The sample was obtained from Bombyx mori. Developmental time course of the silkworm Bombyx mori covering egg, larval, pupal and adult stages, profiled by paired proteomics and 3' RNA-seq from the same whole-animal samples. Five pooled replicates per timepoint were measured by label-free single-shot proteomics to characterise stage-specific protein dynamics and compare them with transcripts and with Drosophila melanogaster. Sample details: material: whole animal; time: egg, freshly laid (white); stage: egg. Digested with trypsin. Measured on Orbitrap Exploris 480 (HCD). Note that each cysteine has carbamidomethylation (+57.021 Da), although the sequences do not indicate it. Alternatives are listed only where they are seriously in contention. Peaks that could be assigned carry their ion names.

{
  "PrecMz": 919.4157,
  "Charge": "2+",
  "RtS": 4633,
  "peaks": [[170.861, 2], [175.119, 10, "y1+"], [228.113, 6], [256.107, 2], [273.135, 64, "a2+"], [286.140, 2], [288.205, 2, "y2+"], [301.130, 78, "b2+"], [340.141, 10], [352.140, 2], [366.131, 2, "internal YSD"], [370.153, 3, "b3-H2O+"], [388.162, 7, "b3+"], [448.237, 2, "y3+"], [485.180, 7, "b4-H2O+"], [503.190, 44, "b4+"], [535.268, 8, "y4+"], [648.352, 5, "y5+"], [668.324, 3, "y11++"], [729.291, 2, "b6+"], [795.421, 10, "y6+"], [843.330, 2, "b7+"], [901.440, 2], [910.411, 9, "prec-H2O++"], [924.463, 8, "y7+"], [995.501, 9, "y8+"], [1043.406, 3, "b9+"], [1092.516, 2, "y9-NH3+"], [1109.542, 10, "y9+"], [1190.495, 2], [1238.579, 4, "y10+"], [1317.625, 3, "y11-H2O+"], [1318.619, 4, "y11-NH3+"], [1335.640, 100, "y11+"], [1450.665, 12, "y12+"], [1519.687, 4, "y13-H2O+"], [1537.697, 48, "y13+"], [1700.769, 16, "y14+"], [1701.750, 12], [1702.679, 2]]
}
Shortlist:
  HYSDPENAEFLSCIR: confident
Modified residues: only the fixed ones | Calculated mass: 1836.8101 Da | Matched intensity: 92% | Bonds covered: 14 of 14 | Residues whose order the peaks leave open: none